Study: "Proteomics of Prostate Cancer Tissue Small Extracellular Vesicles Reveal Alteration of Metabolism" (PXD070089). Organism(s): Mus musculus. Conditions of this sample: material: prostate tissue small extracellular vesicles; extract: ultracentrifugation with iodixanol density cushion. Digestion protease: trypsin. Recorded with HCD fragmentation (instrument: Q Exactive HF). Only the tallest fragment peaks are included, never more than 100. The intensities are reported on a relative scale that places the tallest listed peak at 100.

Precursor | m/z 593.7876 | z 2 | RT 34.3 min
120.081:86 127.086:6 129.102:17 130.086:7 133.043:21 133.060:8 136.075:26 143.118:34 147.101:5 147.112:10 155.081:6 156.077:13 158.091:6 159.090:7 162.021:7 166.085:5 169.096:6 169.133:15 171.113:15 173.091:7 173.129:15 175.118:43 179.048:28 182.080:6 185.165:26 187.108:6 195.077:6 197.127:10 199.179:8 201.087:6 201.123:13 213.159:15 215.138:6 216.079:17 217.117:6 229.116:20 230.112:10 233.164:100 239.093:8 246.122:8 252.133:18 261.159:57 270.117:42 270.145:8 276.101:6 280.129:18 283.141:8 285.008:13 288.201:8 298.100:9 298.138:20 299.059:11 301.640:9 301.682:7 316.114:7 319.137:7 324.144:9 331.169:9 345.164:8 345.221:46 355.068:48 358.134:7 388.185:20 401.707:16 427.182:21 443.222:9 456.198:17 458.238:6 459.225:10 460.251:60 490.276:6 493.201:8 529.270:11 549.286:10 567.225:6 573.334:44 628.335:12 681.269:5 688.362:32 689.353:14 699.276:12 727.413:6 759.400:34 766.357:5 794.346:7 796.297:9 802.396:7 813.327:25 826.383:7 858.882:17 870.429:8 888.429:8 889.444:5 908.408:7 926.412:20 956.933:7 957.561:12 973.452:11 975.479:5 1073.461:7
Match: IFINNEWHN, 0.99
Error: +3.3 ppm | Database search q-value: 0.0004 | Protein match: Aldehyde dehydrogenase 1A1 (Aldh1a1, P24549) | Protein's organism: Mus musculus | Observed mass: 1185.561 Da
Interpreted peaks: y1 (133.060), y2 (270.117), y3 (456.198), y5 (699.276), y6 (813.327), y7 (926.412), y8 (1073.461), b2 (261.159), y4-H2O (567.225), y5-H2O (681.269), y6-NH3 (796.297), y7-H2O (908.408), a2 (233.164), internal-NNE (358.134), F immonium (120.081), W immonium (159.090)